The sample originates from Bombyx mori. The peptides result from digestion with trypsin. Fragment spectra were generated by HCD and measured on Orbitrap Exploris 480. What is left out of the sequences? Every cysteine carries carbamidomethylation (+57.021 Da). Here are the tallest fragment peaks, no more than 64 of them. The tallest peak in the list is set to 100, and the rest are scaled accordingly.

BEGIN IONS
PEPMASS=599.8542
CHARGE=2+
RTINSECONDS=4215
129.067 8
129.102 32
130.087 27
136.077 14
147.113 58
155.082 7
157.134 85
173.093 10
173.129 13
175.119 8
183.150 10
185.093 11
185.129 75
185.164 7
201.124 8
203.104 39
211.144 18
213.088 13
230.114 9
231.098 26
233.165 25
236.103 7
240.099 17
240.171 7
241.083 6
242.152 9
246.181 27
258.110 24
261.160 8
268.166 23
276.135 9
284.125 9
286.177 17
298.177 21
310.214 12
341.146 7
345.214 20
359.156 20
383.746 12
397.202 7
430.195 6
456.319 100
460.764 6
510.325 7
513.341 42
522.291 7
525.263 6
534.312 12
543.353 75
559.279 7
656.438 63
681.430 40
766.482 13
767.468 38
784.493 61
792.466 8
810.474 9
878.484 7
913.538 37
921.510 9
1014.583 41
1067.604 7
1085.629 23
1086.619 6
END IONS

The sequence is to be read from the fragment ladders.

The neutral mass of the precursor (m/z 599.8542, 2+) is 1197.694 Da.

y series, C-terminal residue first, counted from water plus a proton (19.018):
y1 147.113: +128.095 = K
y2 246.181: +99.068 = V
y4 456.319: +210.138 = perhaps L/I + P (order unknown)
y5 543.353: +87.034 = S
y6 656.438: +113.085 = L/I
y7 784.493: +128.055 = Q
y8 913.538: +129.045 = E
y9 1014.583: +101.045 = T
y10 1085.629: +71.046 = A
Remaining mass between the last y ion and MH+: 113.07 = L/I

We read the b series from the N-terminus, starting from a proton (1.007):
b2 185.129: +184.122 = perhaps A + L/I (order unknown)
b3 286.177: +101.048 = T

Partial sequence: LATEQLS[210.138]VK. Each L may be isoleucine.

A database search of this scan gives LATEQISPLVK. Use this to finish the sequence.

The gap of 210.138 is PL, calculated 210.137.
The whole peptide comes to 1197.697 Da, against 1197.694 measured.

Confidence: 99%
Labelled peaks:
y(1)-H2O 129.102
y(1)-NH3 130.087
y(1) 147.113
internal AT-H2O 155.082
a(2) 157.134
internal AT 173.093
internal IS-CO 173.129
internal PL-CO 183.150
internal SP 185.093
b(2) 185.129
internal IS 201.124
internal TE-CO 203.104
internal PL 211.144
internal TE-H2O 213.088
internal EQ-CO 230.114
internal TE 231.098
internal EQ-H2O 240.099
internal QI 242.152
y(2) 246.181
internal EQ 258.110
b(3)-H2O 268.166
b(3) 286.177
internal ISP 298.177
internal PLV 310.214
internal TEQ-H2O 341.146
internal TEQ 359.156
y(7)-H2O 2+ 383.746
internal ATEQ 430.195
y(4) 456.319
b(5)-H2O 525.263
y(10)-H2O 2+ 534.312
y(5) 543.353
y(6) 656.438
y(7)-H2O 766.482
y(7)-NH3 767.468
y(7) 784.493
y(8) 913.538
y(9) 1014.583
y(10)-H2O 1067.604
y(10) 1085.629